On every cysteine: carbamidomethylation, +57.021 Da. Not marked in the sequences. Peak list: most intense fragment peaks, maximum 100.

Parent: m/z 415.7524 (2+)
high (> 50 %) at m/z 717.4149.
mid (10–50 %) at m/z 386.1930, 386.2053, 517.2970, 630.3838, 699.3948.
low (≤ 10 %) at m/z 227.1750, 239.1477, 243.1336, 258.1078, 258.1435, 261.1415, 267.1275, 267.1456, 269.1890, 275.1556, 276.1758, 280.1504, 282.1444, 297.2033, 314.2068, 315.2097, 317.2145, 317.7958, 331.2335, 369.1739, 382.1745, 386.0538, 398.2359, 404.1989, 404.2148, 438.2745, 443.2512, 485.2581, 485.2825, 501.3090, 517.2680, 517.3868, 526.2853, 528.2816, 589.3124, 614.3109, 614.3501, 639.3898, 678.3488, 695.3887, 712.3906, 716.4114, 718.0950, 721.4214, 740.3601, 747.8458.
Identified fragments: 227.1750 (int LL), 243.1336 (int LE), 258.1078 (int EQ), 258.1435 (y2-NH3), 314.2068 (b3), 386.2053 (y3-H2O), 404.2148 (y3), 443.2512 (int SLLE), 517.2970 (y4), 630.3838 (y5), 717.4149 (y6)
Suggested sequence: ISLLEQK
Confidence: 80%
Runners-up: ISILEQK (prob. 10%)
The I/L forms fit the peaks equally well.

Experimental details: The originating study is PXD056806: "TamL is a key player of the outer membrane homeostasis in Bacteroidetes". Species sampled: Flavobacterium johnsoniae. The sample: medium: CYE medium. Cleavage enzyme: trypsin. Spectra from timsTOF Pro.